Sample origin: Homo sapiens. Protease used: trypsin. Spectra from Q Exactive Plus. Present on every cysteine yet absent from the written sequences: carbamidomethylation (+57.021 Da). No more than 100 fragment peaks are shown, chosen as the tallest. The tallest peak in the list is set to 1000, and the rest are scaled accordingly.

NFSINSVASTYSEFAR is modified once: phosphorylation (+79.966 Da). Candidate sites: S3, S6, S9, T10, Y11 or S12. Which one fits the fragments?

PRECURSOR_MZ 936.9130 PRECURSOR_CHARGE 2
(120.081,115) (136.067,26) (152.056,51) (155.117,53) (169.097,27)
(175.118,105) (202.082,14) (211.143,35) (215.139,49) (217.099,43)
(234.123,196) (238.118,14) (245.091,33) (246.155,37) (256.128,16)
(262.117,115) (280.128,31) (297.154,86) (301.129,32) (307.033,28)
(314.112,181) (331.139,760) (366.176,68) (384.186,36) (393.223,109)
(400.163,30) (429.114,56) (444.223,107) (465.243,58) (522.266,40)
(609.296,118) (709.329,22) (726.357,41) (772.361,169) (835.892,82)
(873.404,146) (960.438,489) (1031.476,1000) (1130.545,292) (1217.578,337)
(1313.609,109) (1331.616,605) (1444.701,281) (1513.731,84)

The position is S3, as in NFS[Phospho]INSVASTYSEFAR. Checked against y11 at 1217.578, y12 at 1331.616 and y13 at 1444.701: S3 fits, no fit for S6. When tested against y8 at 960.438, y9 at 1031.476 and y12 at 1331.616, the placement at S3 holds and the placement at S9 does not. Ion(s) y8 at 960.438, y9 at 1031.476 and y12 at 1331.616: match for S3, no match for T10.

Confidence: 0.99
Fragment annotation:
120.081 imm. F
175.118 y1
202.082 internal NS
234.123 a2
245.091 b2-NH3
246.155 y2
262.117 b2
331.139 b3-H3PO4
393.223 y3
429.114 b3
444.223 b4-H3PO4
522.266 y4
609.296 y5
772.361 y6
873.404 y7
960.438 y8
1031.476 y9
1130.545 y10
1217.578 y11
1313.609 y12-H2O
1331.616 y12
1444.701 y13
1513.731 y14-H3PO4